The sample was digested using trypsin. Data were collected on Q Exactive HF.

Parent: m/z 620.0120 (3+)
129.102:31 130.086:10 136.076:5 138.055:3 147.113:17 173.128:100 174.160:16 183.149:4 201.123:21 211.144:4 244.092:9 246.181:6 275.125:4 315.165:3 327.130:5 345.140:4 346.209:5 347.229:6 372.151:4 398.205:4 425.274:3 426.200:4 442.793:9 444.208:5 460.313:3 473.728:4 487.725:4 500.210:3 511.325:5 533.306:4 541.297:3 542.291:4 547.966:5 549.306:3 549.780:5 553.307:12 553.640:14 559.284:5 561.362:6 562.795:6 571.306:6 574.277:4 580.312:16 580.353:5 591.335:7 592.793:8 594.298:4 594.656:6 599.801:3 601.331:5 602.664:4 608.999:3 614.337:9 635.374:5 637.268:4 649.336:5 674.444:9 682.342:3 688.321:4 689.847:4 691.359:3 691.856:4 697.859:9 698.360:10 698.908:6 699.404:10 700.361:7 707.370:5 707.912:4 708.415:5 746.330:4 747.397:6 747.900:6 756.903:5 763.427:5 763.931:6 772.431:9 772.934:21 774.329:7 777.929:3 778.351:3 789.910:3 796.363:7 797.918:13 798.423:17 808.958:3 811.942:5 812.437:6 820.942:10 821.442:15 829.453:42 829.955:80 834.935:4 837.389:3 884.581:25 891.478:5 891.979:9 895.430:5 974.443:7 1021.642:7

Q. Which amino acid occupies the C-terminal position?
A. Lysine, written K.

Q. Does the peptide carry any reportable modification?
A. Nope.

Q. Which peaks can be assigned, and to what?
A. {"147.113": "y1", "246.181": "y2", "347.229": "y3", "460.313": "y4", "561.362": "y5", "674.444": "y6", "884.581": "y8", "442.793": "y8++", "1021.642": "y9", "511.325": "y9++", "707.912": "y12++", "772.431": "y13++", "829.453": "y14++", "553.307": "y14+++", "201.123": "b2", "315.165": "b3", "444.208": "b4", "837.389": "b7", "974.443": "b8", "487.725": "b8++", "592.793": "b10++", "649.336": "b11++", "129.102": "y1-H2O", "130.086": "y1-NH3", "635.374": "y11-NH3++", "698.908": "y12-H2O++", "699.404": "y12-NH3++", "763.427": "y13-H2O++", "820.942": "y14-NH3++", "426.200": "b4-H2O", "747.397": "b13-H2O++", "797.918": "b14-H2O++", "173.128": "a2", "614.337": "prec-NH3+++", "183.149": "internal-PL-CO", "211.144": "internal-PL", "244.092": "internal-NE", "275.125": "internal-HH", "372.151": "internal-NEQ", "425.274": "internal-PLIT", "500.210": "internal-NEQQ", "553.640": "y14+++ isotope", "708.415": "y12++ isotope", "747.900": "b13-H2O++ isotope", "763.931": "y13-H2O++ isotope", "798.423": "b14-H2O++ isotope", "821.442": "y14-NH3++ isotope", "829.955": "y14++ isotope"}

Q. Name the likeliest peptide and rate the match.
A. SLNEQQHHPLITLTVK, 0.99